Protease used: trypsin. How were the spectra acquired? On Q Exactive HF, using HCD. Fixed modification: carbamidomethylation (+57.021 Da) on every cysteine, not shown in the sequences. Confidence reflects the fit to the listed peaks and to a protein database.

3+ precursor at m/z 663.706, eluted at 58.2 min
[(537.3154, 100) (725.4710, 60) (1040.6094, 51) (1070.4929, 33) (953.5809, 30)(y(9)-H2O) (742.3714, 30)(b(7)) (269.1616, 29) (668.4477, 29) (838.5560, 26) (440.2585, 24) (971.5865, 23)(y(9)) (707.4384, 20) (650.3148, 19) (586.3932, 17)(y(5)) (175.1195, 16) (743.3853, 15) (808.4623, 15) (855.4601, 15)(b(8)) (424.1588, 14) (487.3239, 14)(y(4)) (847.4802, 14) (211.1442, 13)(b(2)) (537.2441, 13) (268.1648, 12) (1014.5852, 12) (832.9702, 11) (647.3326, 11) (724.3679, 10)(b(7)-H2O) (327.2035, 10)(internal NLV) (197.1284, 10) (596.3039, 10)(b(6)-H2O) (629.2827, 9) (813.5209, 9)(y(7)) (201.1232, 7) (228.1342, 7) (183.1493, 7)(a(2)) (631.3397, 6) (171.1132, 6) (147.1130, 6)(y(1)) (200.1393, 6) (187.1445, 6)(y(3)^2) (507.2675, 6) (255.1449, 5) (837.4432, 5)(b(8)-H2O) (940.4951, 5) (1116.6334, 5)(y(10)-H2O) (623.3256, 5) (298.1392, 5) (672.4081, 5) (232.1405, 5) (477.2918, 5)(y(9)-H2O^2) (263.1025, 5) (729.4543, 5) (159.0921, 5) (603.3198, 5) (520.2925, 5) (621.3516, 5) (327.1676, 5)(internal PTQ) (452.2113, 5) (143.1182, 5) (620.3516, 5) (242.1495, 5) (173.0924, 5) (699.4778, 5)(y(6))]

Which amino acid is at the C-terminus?
K, lysine.

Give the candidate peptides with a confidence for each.
LPTQSSQLYGTNLVNLLK [0.99]